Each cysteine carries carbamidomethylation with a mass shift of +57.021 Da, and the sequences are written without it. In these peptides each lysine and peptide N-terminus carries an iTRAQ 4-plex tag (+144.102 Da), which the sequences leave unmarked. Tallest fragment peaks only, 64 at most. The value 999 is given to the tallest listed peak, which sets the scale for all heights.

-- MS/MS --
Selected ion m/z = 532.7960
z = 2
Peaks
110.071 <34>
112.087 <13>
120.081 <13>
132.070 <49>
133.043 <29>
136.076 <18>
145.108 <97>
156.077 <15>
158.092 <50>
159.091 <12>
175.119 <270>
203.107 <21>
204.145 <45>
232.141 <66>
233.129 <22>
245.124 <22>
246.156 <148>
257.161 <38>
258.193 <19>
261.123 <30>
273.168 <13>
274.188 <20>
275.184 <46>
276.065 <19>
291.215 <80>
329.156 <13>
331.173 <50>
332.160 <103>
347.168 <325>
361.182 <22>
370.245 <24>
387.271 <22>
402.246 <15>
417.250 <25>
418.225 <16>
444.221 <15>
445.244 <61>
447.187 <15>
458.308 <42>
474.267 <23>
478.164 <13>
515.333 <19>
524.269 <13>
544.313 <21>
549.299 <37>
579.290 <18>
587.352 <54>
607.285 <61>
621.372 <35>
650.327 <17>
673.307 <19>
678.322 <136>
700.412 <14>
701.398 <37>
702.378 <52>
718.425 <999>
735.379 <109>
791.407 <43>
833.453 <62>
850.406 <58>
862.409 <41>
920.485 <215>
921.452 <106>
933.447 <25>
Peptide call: SDPYALVR
How sure: 0.99
Modified residues: only the fixed ones | Elemental formula: C45[13C]3H77N12[15N]O14 | Bonds covered: 7 of 7 | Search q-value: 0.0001 | Source protein: Extended synaptotagmin-1 (Esyt1, Q3U7R1) | Organism: Mus musculus | Neutral mass: 1063.577 Da | Stretches of unproven order: none
Interpreted peaks: 112.09 -> immonium R-NH3 | 136.08 -> immonium Y | 145.11 -> tag ion | 158.09 -> y1-NH3 | 175.12 -> y1 | 204.15 -> a1 | 232.14 -> b1 | 233.13 -> internal PY-CO | 257.16 -> y2-NH3 | 261.12 -> internal PY | 274.19 -> y2 | 329.16 -> b2-H2O | 332.16 -> internal PYA | 347.17 -> b2 | 370.25 -> y3-NH3 | 387.27 -> y3 | 444.22 -> b3 | 445.24 -> internal PYAL | 447.19 -> internal DPYA | 458.31 -> y4 | 544.31 -> internal PYALV | 579.29 -> a4 | 607.29 -> b4 | 621.37 -> y5 | 650.33 -> a5 | 678.32 -> b5 | 701.40 -> y6-NH3 | 718.43 -> y6 | 791.41 -> b6 | 833.45 -> y7

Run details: Sampled organism(s): Mus musculus. The sample: material: sperm; itraq mix: Cmtm4 knockout and wild type. The protease here was trypsin. Tandem mass spectra were obtained on Q Exactive.